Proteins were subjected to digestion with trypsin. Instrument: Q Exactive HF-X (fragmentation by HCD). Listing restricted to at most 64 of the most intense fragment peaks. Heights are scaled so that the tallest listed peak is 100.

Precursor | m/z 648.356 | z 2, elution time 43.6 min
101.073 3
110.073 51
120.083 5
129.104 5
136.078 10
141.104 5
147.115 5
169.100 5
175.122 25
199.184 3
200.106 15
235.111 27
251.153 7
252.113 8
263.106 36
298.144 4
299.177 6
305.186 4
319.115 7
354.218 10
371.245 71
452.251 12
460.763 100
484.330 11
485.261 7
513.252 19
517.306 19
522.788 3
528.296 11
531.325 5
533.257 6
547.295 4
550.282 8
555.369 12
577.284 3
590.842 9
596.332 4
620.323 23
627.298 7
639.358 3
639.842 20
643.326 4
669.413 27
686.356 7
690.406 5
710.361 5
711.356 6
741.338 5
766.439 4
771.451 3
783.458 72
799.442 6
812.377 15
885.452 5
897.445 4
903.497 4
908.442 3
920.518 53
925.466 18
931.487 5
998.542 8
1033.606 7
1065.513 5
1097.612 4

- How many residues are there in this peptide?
  The peptide has 11 residues.

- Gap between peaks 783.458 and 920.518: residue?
  The spacing comes out at 137.060. That corresponds to histidine (H), residue mass 137.059.

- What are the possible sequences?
  - DFIHNNAIPVR - 99%

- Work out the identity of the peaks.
  175.122 (y1 +R), 371.245 (y3 +PV), 484.330 (y4 +I), 555.369 (y5 +A), 669.413 (y6 +N), 783.458 (y7 +N), 920.518 (y8 +H), 460.763 (y8(2+)), 1033.606 (y9 +I), 517.306 (y9(2+)), 590.842 (y10(2+) +F), 263.106 (b2 +DF), 513.252 (b4 +IH), 627.298 (b5 +N), 741.338 (b6 +N), 812.377 (b7 +A), 925.466 (b8 +I), 354.218 (y3-17), 903.497 (y8-17), 452.251 (y8-17(2+)), 908.442 (b8-17), 235.111 (a2), 485.261 (a4), 639.842 (precursor-17(2+)), 251.153 (internal-IH), 252.113 (internal-HN), 110.073 (imm H), 120.083 (imm F)
Another precursor seems to contribute: AQVIEIDPANAR (2+, m/z 648.86): 200.106 (b2), 299.177 (b3), 528.296 (y5), 643.326 (y6), 885.452 (y8), 998.542 (y9), 1097.612 (y10)